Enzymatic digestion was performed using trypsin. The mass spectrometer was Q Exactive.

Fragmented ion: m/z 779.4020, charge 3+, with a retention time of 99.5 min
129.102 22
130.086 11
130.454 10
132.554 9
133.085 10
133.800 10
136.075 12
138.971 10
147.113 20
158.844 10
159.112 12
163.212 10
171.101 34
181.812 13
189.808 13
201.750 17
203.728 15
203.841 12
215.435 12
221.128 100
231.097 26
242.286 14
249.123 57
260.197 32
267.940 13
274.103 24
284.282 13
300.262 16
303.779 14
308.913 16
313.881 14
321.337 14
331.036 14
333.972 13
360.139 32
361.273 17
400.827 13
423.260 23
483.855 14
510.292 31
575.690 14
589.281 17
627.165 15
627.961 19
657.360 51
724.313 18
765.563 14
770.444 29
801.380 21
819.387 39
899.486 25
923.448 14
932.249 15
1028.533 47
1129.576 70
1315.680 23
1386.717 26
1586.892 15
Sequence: TFTTSGEIIASVTEELFSYLK (secure)
Explained intensity: 58%; Bonds covered: 13 of 20; Observed mass: 2335.184 Da
Annotation: 221.128 a(2); 1129.576 y(9); 249.123 b(2); 657.360 y(5); 1028.533 y(8); 819.387 b(8)-H2O; 260.197 y(2); 360.139 int. TEE; 510.292 y(4); 770.444 y(6); 1386.717 y(12); 231.097 int. TE; 899.486 y(7); 274.103 int. SGE; 1315.680 y(11); 423.260 y(3); 129.102 y(1)-H2O; 147.113 y(1); 724.313 b(7); 136.075 imm Y; 130.086 y(1)-NH3